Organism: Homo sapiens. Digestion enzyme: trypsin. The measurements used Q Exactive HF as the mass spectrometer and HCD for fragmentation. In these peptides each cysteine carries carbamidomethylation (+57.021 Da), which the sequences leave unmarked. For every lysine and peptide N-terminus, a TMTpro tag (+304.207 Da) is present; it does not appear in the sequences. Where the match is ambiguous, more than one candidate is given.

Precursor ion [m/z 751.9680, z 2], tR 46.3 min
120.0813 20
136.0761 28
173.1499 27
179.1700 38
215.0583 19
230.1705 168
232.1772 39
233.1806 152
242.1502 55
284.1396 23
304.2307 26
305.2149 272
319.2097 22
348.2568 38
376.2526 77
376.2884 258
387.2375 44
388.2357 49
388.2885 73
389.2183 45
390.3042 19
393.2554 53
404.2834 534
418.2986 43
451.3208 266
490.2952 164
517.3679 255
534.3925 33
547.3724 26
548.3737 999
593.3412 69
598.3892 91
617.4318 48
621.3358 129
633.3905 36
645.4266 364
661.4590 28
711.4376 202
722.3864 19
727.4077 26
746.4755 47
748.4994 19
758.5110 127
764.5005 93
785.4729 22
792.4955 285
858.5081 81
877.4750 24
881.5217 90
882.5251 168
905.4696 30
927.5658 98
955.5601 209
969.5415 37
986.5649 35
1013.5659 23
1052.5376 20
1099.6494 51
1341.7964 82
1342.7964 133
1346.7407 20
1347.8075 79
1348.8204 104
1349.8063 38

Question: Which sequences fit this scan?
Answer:
1. VLQFYPK	almost certain

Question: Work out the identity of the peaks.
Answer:
548.3737: y2
404.2834: b1
645.4266: b3
792.4955: b4
305.2149: intact tag
451.3208: y1
376.2884: a1
517.3679: b2
955.5601: b5
711.4376: y3
927.5658: a5
764.5005: a4
858.5081: y4
242.1502: internal LQ
1099.6494: y6
617.4318: a3
389.2183: internal LQF
969.5415: y5-NH3
986.5649: y5
136.0761: imm Y
120.0813: imm F

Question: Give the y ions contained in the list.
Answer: y1, y2, y3, y4, y5 and y6.

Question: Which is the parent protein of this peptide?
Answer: SUMO-activating enzyme subunit 2 (UBA2, Q9UBT2), residues 80 to 86.